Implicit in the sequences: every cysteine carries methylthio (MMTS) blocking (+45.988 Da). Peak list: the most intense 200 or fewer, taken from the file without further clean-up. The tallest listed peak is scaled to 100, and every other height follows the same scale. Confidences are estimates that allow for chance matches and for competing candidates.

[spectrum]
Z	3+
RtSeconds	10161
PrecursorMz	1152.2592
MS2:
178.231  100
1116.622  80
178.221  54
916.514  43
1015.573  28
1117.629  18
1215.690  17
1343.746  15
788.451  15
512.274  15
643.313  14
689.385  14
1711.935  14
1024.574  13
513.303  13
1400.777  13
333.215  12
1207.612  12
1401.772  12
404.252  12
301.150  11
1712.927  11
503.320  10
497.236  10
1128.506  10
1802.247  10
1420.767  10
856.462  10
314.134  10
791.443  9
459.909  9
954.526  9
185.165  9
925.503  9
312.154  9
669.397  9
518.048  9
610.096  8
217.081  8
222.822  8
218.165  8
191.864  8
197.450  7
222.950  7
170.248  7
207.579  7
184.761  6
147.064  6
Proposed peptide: VLSGGVPTDVVMVSASEDPVDGGAVTVQVGEVASVK, fairly high, 90%
Molecular formula: C148H248N38O54S; Explained intensity: 59%; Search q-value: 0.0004; Organism: Mus musculus; Precursor neutral mass: 3453.756 Da
Matched peaks:
a2	185.17
internal TD	217.08
internal SGGV	301.15
internal DPV	312.15
internal PTD	314.13
y3	333.22
y4	404.25
internal PVDGGA	497.24
y5	503.32
internal PTDVV	512.27
b6	513.30
internal PTDVVM	643.31
y7	689.39
y8	788.45
y18++	856.46
y9	916.51
b10	925.50
y10	1015.57
b11	1024.57
y11	1116.62
y11 M+1	1117.63
y12	1215.69
y14	1343.75
y15	1400.78
y15 M+1	1401.77
y18	1711.94
y18 M+1	1712.93

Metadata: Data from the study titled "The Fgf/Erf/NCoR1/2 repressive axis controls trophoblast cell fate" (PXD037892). This one is from Mus musculus. The peptides result from digestion with trypsin. Precursor fragmentation: HCD.